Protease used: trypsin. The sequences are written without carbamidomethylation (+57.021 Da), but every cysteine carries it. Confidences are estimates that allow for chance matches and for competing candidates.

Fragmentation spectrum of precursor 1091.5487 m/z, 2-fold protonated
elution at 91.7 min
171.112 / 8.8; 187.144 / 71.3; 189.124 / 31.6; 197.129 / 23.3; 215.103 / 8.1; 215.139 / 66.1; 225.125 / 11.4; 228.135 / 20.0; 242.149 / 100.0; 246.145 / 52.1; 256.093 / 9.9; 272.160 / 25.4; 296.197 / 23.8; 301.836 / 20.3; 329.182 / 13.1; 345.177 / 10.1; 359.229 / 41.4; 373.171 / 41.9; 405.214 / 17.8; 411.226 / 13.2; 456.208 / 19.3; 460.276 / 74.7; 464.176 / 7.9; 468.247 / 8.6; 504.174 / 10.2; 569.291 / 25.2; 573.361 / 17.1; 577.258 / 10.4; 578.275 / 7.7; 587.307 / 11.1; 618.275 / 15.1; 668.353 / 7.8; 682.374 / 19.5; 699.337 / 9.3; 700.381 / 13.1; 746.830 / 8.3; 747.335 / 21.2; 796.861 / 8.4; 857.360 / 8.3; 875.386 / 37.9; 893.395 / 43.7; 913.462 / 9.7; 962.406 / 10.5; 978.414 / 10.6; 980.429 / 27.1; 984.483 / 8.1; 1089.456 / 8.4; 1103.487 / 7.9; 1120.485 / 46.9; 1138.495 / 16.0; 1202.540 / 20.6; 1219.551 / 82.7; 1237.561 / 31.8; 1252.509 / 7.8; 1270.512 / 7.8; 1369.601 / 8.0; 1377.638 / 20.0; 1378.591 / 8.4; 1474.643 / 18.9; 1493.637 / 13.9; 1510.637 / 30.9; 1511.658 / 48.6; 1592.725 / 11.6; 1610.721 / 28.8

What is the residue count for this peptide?
23 residues long.

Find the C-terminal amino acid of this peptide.
Leucine or isoleucine, symbol L/I.

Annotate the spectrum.
189.12 [y2 +GL] | 246.15 [y3 +G] | 359.23 [y4 +L] | 460.28 [y5 +T] | 573.36 [y6 +I] | 242.15 [b2 +IQ] | 405.21 [b3 +Y] | 577.26 [b5 +GD] | 893.40 [b9] | 980.43 [b10 +S] | 1138.50 [b12 +GT] | 1237.56 [b13 +V] | 1510.64 [b16 +GTD] | 171.11 [y2-H2O] | 228.14 [y3-H2O] | 225.13 [b2-NH3] | 875.39 [b9-H2O] | 962.41 [b10-H2O] | 1120.49 [b12-H2O] | 1219.55 [b13-H2O] | 1377.64 [b15-H2O] | 1378.59 [b15-NH3] | 1493.64 [b16-NH3] | 1592.73 [b17-NH3] | 187.14 [internal IT-CO] | 197.13 [internal IT-H2O] | 215.10 [internal DV] | 215.14 [internal IT] | 272.16 [internal TLG] | 329.18 [internal TLGG] | 345.18 [internal SGTV] | 373.17 [internal VGTD] | 464.18 [internal QYGD]

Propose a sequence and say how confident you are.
{"IQYGDGSTASGTVGTDVITLGGL": "secure, 99%"}

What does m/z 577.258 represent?
m/z 577.258 represents b5, namely the first 5 residues (IQYGD), charge 1+.

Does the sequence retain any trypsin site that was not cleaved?
No missed sites.

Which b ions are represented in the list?
b2, b3, b5, b9, b10, b12, b13 and b16.

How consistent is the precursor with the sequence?
The theoretical value, m/z 1091.5473, yields a relative error of +1.3 ppm.